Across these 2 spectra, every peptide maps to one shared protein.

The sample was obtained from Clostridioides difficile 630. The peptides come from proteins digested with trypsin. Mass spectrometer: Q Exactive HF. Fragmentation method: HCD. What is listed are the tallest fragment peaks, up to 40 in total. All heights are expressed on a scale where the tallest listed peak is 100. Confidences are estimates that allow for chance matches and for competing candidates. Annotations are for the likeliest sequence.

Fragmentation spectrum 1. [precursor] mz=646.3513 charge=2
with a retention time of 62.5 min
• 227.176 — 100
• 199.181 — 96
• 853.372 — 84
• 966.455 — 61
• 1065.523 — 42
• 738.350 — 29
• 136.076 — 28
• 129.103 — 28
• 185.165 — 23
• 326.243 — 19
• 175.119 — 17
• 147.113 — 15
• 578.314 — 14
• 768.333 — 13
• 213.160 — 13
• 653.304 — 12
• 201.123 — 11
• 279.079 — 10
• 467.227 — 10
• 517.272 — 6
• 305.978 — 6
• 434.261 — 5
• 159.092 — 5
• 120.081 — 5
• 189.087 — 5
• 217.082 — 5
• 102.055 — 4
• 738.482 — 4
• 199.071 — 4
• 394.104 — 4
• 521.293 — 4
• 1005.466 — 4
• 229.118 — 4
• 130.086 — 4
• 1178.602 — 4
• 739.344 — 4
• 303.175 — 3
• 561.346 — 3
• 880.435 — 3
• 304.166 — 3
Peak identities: 147.113 -> y1, 434.261 -> y4, 521.293 -> y5, 578.314 -> y6, 738.350 -> y7, 853.372 -> y8, 966.455 -> y9, 1065.523 -> y10, 1178.602 -> y11, 227.176 -> b2, 326.243 -> b3, 129.103 -> y1-H2O, 130.086 -> y1-NH3, 199.181 -> a2, 185.165 -> internal LV-CO, 201.123 -> internal SL, 213.160 -> internal LV, 229.118 -> internal LN[Deamidated]
Proposed peptides:
1. ILVLN[Deamidated]C[Carbamidomethyl]GSSSLK [0.99]

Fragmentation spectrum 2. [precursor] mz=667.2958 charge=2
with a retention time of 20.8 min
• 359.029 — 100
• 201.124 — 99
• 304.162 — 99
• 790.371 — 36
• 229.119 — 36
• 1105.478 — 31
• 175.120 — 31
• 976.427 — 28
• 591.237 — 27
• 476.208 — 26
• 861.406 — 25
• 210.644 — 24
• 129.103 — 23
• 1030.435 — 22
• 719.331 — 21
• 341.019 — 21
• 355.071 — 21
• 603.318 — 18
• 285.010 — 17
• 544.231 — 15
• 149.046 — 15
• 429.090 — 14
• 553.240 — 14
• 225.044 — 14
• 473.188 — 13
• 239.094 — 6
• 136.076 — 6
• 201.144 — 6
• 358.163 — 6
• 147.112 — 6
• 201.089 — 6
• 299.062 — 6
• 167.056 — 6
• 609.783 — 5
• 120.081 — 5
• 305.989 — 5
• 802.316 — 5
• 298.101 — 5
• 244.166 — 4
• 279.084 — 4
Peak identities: 175.120 -> y1, 304.162 -> y2, 476.208 -> y4, 591.237 -> y5, 719.331 -> y6, 790.371 -> y7, 861.406 -> y8, 976.427 -> y9, 1105.478 -> y10, 553.240 -> y10²⁺, 609.783 -> y11²⁺, 229.119 -> b2, 358.163 -> b3, 473.188 -> b4, 544.231 -> b5, 1030.435 -> b10, 201.124 -> a2
Proposed peptides:
1. DIEDAAKN[Deamidated]GDER [0.99]

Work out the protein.
Acetate kinase (ackA, Q18B36).

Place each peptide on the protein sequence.
ILVLNCGSSSLK (3-14), DIEDAAKNGDER (287-298).

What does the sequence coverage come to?
Coverage = 24/398 residues = 6%.